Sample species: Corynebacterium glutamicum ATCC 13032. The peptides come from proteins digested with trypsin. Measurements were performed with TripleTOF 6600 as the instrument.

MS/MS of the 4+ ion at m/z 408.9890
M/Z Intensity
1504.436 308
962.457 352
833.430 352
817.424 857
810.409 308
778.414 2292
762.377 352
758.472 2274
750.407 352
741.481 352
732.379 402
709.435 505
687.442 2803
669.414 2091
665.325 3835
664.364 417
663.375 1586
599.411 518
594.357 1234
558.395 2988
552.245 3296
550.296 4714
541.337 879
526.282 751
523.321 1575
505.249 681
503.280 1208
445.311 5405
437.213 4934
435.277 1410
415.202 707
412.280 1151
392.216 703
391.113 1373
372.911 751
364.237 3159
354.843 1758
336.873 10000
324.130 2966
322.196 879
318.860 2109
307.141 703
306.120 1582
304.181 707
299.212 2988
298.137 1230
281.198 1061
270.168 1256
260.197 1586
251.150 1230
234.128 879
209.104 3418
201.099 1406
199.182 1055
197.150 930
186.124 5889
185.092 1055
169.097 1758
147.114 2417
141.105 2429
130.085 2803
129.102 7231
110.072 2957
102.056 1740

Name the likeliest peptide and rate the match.
IIHADIDPAEIGKIK
Match confidence: near certain, 98%
Other possibilities: n/a

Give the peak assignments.
102.056 (imm. E), 110.072 (imm. H), 129.102 (y(1)-H2O), 130.085 (y(1)-NH3), 147.114 (y(1)), 199.182 (a(2)), 260.197 (y(2)), 298.137 (int PAE), 324.130 (int HAD), 364.237 (b(3)), 435.277 (b(4)), 437.213 (int IHAD), 445.311 (y(4)), 550.296 (b(5)), 558.395 (y(5)), 663.375 (b(6)), 687.442 (y(6)), 758.472 (y(7)), 778.414 (b(7))